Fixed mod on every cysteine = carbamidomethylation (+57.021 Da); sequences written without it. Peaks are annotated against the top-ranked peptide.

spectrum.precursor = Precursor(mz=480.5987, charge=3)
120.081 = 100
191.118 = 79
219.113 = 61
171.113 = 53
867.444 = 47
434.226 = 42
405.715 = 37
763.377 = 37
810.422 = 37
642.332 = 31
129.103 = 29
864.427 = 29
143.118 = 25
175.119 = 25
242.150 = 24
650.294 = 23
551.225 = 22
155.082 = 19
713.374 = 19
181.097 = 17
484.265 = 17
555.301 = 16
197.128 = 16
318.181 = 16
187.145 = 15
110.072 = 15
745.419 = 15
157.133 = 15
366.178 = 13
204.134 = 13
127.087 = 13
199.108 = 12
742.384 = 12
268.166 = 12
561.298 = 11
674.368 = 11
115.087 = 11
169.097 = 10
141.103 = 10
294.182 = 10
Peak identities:
  175.12 y1 +R
  484.27 y4 +HTA
  555.30 y5 +A
  642.33 y6 +S
  713.37 y7 +A
  810.42 y8 +P
  405.72 y8++
  867.44 y9 +G
  434.23 y9++
  219.11 b2 +AF
  318.18 b3 +V
  191.12 a2
  127.09 internal-GP-CO
  141.10 internal-PA-CO
  143.12 internal-VA-CO
  155.08 internal-GP
  169.10 internal-PA
  171.11 internal-VA
  242.15 internal-VAA
  268.17 internal-LGP
  110.07 imm H
  120.08 imm F
Potential peptides:
  AFVAALGPASAHTAR (prob. 0.99)
Modified residues: none
Formula: C64H102N20O18
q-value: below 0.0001
Observed mass: 1438.774 Da
Residues the ladder does not order: A1-F2, A4-L6, H12-A14

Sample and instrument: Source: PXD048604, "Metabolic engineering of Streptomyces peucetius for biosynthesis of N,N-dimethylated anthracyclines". Sample source (organism): Streptomyces peucetius subsp. caesius. The peptides come from proteins digested with trypsin. Acquired on Q Exactive HF with HCD.